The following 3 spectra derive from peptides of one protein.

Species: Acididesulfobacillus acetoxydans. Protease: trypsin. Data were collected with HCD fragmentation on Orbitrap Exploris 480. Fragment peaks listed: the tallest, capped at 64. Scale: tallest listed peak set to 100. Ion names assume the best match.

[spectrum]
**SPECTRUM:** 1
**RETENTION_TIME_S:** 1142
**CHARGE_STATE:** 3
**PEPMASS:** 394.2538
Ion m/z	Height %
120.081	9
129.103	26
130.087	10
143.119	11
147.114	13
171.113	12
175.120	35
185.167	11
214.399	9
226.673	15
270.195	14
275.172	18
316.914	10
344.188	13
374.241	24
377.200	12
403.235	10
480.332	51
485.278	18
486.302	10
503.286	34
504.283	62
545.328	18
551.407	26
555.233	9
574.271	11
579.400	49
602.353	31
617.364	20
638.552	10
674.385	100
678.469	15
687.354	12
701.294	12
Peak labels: {"147.114": "y1 +K", "275.172": "y3 +GA", "374.241": "y4 +V", "503.286": "y5 +E", "602.353": "y6 +V", "270.195": "b2 +LR", "480.332": "b4 +PL", "579.400": "b5 +V", "678.469": "b6 +V", "129.103": "y1-18", "130.087": "y1-17", "485.278": "y5-18", "175.120": "b3-18^2", "551.407": "a5"}
Candidate: LRPLVVEVGAK
Estimated probability: 0.99

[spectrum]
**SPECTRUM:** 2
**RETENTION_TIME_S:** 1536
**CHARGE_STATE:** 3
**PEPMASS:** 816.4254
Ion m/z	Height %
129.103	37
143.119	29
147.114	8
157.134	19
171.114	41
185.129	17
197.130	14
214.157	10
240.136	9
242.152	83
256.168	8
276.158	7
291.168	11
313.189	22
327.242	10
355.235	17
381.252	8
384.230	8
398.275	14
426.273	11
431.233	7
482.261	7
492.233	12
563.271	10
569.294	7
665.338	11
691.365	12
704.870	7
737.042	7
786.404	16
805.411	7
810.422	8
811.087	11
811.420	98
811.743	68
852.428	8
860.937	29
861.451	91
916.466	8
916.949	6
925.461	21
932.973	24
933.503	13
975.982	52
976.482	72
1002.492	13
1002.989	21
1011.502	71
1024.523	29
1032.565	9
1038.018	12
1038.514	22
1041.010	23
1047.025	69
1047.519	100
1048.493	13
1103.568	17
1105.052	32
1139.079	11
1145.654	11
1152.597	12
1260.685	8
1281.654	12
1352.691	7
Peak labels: {"147.114": "y1 +K", "276.158": "y2 +E", "492.233": "y4 +SE", "563.271": "y5 +A", "691.365": "y6 +K", "933.503": "y8 +NK", "1032.565": "y9 +V", "1145.654": "y10 +L", "1260.685": "y11 +D", "860.937": "y15^2", "925.461": "y16^2 +E", "975.982": "y17^2 +T", "1011.502": "y18^2 +A", "1047.025": "y19^2 +A", "1103.568": "y20^2 +L", "1139.079": "y21^2 +A", "171.114": "b2 +GL", "242.152": "b3 +A", "355.235": "b4 +L", "426.273": "b5 +A", "129.103": "y1-18", "916.466": "y8-17", "852.428": "y15-17^2", "916.949": "y16-17^2", "1002.492": "y18-18^2", "1002.989": "y18-17^2", "1038.018": "y19-18^2", "1038.514": "y19-17^2", "143.119": "a2", "214.157": "a3", "327.242": "a4", "810.422": "precursor-18^3", "157.134": "int. LA-28", "185.129": "int. LA", "256.168": "int. ALA", "976.482": "y17^2+i", "1047.519": "y19^2+i"}
Candidate: GLALAATESNMQDLVNKKASEEK
Estimated probability: 0.99
Another precursor seems to contribute: QLKESPWASAAEKYPVGSMVSGK, 3+, precursor 817.42. Ions: y3 291.168, y7 665.338, y9 861.451, y10 1024.523, y12 1281.654, y13 1352.691

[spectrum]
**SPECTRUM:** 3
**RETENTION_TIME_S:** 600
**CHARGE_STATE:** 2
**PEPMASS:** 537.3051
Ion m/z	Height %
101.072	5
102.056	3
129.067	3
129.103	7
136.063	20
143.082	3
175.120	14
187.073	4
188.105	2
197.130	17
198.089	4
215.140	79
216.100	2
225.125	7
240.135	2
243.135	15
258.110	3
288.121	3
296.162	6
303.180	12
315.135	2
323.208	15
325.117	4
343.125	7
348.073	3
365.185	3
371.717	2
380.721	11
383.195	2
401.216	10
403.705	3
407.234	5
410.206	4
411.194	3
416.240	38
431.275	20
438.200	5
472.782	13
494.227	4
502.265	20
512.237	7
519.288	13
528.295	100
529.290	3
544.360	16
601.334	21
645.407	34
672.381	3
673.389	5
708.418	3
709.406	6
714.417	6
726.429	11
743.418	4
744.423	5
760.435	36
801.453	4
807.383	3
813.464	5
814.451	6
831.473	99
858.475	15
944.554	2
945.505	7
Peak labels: {"175.120": "y1 +R", "303.180": "y2 +Q", "431.275": "y3 +K", "544.360": "y4 +L", "645.407": "y5 +T", "323.208": "y5^2", "760.435": "y6 +D", "380.721": "y6^2", "831.473": "y7 +A", "416.240": "y7^2", "944.554": "y8 +I", "472.782": "y8^2", "243.135": "b2 +EI", "371.717": "y6-18^2", "813.464": "y7-18", "814.451": "y7-17", "407.234": "y7-18^2", "225.125": "b2-18", "296.162": "b3-18", "411.194": "b4-18", "512.237": "b5-18", "102.056": "a1", "215.140": "a2", "528.295": "precursor-18^2", "187.073": "int. AD", "288.121": "int. ADT", "101.072": "imm Q"}
Candidate: EIADTLKQR
Estimated probability: 0.99
Another precursor seems to contribute: QSGSLVTPER, 2+, precursor 537.29. Ions: b2 216.100, y3 401.216, y4 502.265, y5 601.334, y6 714.417, y7 801.453, y8 858.475, y9 945.505

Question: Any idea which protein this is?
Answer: Large ribosomal subunit protein bL9 (rplI, A0A8S0Y1P9).

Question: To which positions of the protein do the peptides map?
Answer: GLALAATESNMQDLVNKKASEEK (34-56), LRPLVVEVGAK (72-82), EIADTLKQR (97-105).

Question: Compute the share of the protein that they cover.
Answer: In residues: 43 of 148, or 29%.